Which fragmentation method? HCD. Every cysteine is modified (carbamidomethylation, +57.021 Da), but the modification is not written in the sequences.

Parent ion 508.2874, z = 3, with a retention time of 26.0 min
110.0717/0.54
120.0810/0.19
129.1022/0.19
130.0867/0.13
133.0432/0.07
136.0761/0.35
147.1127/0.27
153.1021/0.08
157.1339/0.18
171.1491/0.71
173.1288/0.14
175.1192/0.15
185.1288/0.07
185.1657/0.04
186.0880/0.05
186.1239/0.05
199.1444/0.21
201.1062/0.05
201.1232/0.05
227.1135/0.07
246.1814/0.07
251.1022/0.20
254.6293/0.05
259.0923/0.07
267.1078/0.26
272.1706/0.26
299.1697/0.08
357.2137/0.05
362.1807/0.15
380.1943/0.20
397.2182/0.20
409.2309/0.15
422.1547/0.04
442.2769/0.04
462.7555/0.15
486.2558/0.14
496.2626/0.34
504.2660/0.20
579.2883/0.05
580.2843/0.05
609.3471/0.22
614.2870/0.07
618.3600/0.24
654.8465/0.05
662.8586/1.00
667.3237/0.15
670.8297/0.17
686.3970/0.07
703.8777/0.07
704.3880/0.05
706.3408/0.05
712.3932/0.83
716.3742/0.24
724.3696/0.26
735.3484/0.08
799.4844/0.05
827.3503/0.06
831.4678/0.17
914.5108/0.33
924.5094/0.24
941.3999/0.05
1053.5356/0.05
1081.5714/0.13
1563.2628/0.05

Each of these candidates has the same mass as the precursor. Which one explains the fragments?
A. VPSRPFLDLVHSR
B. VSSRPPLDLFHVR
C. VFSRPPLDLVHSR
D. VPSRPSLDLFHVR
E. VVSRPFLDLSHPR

Result: E, VVSRPFLDLSHPR. Looking at matched b and y ions, we get 2 for A, 2 for B, 2 for C, 2 for D and 14 for E.

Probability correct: 99%
Annotation: y11 2+ = 662.8586, y12 2+ = 712.3932, a2 = 171.1491, imm. H = 110.0717, y4 = 496.2626, b8 = 914.5108, y6 = 724.3696, y2 = 272.1706, y5 = 609.3471, b2 = 199.1444, imm. F = 120.0810, y3 = 409.2309, y1 = 175.1192, internal-LS-CO = 173.1288, y9 = 1081.5714, y12-NH3 2+ = 703.8777, b6 = 686.3970, internal-LS = 201.1232, b7 = 799.4844, b4 = 442.2769